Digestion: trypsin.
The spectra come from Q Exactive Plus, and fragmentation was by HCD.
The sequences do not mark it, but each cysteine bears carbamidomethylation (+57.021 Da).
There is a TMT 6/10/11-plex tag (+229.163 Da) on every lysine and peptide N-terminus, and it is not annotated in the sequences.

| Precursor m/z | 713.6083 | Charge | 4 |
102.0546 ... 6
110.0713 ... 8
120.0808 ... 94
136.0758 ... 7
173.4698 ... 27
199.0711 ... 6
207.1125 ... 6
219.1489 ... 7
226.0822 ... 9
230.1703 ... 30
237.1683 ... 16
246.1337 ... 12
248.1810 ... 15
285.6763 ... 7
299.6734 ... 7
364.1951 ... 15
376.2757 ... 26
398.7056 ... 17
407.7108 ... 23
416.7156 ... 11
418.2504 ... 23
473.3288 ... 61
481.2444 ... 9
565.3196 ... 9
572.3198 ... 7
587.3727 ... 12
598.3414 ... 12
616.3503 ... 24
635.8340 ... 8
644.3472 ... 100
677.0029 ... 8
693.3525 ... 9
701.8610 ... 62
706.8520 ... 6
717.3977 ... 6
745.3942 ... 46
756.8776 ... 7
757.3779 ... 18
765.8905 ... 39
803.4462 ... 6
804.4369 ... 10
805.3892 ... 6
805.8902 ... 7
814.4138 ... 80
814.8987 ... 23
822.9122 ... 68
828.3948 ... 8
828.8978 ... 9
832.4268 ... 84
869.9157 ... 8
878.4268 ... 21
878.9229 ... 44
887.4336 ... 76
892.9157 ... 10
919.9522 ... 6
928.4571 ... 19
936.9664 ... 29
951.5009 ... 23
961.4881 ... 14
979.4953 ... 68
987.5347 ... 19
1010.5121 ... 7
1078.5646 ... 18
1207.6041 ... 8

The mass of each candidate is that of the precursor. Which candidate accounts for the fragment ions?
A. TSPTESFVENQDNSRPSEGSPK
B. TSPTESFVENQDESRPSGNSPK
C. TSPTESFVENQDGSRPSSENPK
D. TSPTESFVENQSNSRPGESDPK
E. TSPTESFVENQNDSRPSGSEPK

Candidate C, TSPTESFVENQDGSRPSSENPK. Matches (b and y ions) = 17 for A, 17 for B, 20 for C, 17 for D and 16 for E.

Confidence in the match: very high, 99%
Peak annotations:
644.3472: y10++
120.0808: imm. F
832.4268: b6
814.4138: b6-H2O
887.4336: y14++
822.9122: y13++
979.4953: b7
701.8610: y11++
473.3288: y2
745.3942: b5
878.9229: y14-NH3++
765.8905: y12++
230.1703: intact tag
936.9664: y15++
376.2757: y1
616.3503: b4
418.2504: b2
951.5009: a7
878.4268: y14-H2O++
987.5347: y7
928.4571: y15-NH3++
757.3779: y12-NH3++
1078.5646: b8
237.1683: y2++
961.4881: b7-H2O
598.3414: b4-H2O
587.3727: y3
804.4369: a6
693.3525: y11-NH3++
1207.6041: b9
635.8340: y10-NH3++
756.8776: y12-H2O++
285.6763: y3-NH3++
572.3198: y8++
102.0546: imm. E
803.4462: y5
717.3977: a5